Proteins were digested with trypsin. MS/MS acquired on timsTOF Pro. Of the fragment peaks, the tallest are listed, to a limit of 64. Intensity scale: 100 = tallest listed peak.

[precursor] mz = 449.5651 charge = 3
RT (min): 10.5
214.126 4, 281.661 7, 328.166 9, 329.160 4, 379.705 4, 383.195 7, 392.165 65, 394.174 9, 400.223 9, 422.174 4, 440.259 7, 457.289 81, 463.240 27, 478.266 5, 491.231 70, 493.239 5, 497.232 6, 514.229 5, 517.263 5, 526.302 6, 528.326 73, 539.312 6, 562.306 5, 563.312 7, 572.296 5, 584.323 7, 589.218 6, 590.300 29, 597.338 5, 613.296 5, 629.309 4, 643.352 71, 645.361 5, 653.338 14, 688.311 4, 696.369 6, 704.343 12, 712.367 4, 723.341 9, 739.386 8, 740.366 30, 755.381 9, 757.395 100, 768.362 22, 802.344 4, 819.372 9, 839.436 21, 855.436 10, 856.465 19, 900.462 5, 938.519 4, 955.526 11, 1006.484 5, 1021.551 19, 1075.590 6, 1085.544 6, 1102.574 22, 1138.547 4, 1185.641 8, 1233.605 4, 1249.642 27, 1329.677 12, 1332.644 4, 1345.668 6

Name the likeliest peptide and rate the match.
PFM(+15.99)VVNDAGRPK
How sure: 0.98

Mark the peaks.
  457.289 y4
  528.326 y5
  643.352 y6
  757.395 y7
  856.465 y8
  955.526 y9
  478.266 y9++
  1102.574 y10
  1249.642 y11
  392.165 b3
  491.231 b4
  590.300 b5
  704.343 b6
  819.372 b7
  440.259 y4-NH3
  739.386 y7-H2O
  740.366 y7-NH3
  839.436 y8-NH3
  1085.544 y10-NH3
  1185.641 y11-CH4SO
  328.166 b3-CH4SO
  526.302 b5-CH4SO
  572.296 b5-H2O
  802.344 b7-NH3
  463.240 a4
  562.306 a5

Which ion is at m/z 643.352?
At m/z 643.352: y6, corresponding to the last 6 residues (DAGRPK), charge 1+.

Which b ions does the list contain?
b3, b4, b5, b6 and b7.